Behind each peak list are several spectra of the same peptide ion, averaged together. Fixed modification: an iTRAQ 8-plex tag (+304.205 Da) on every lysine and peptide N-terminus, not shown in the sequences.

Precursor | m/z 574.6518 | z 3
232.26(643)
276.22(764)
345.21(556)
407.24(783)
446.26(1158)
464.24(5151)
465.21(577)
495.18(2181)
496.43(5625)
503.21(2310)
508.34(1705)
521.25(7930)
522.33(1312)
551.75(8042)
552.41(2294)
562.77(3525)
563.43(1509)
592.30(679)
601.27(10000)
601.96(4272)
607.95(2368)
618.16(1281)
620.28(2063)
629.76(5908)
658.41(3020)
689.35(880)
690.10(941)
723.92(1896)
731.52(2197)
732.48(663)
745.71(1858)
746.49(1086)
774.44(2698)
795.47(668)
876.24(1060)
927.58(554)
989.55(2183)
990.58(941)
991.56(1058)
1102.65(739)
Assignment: EVDEVLLVGGMTR - 0.99
Modifications: only the fixed ones | Formula: C67[13C]7H128N19[15N]O24S | Calculated monoisotopic mass: 1720.9336 Da | Backbone bonds with an ion: 8 of 12 | Order not fixed by the main ion series: E1-V5
Annotation:
y2: 276.22
y3: 407.24
y4-H2O: 446.26
y4: 464.24
y4 iso1: 465.21
b6²⁺: 495.18
y5-H2O: 503.21
y5: 521.25
y5 iso1: 522.33
b7²⁺: 551.75
b8-H2O²⁺: 592.30
b8²⁺: 601.27
y6: 620.28
b9²⁺: 629.76
b10²⁺: 658.41
b11²⁺: 723.92
b12²⁺: 774.44
b5: 876.24
y9-H2O: 927.58
b6: 989.55
b6 iso1: 990.58
b7: 1102.65

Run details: Biological source: Arabidopsis thaliana. Peptide fragmentation: CID. The fragment scans are low resolution (about ±0.5 m/z).